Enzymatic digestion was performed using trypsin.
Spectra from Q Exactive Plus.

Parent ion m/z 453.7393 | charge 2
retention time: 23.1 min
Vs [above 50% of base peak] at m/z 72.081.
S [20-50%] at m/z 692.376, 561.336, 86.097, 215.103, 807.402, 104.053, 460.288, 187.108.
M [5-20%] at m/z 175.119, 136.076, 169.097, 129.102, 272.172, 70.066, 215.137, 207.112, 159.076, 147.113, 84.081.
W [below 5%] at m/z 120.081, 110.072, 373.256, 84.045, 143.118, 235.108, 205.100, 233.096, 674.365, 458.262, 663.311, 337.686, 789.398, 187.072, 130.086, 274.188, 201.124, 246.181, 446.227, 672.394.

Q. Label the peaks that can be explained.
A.
| m/z | ion |
|---|---|
| 175.119 | y1 +R |
| 274.188 | y2 +V |
| 373.256 | y3 +V |
| 460.288 | y4 +S |
| 561.336 | y5 +T |
| 692.376 | y6 +M |
| 807.402 | y7 +D |
| 215.103 | b2 +VD |
| 674.365 | y6-H2O |
| 337.686 | y6-H2O++ |
| 789.398 | y7-H2O |
| 187.108 | a2 |
| 205.100 | internal MT-CO |
| 233.096 | internal MT |
| 72.081 | V immonium |
| 104.053 | M immonium |

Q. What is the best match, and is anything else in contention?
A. VDMTSVVR
Chance of being right: 99%
Other candidates: none close

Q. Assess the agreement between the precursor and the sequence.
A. The m/z calculates to 453.7393, so the error is 0.0 ppm.

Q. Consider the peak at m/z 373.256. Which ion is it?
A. That's y3 at m/z 373.256, in other words the last 3 residues (VVR), charge 1+.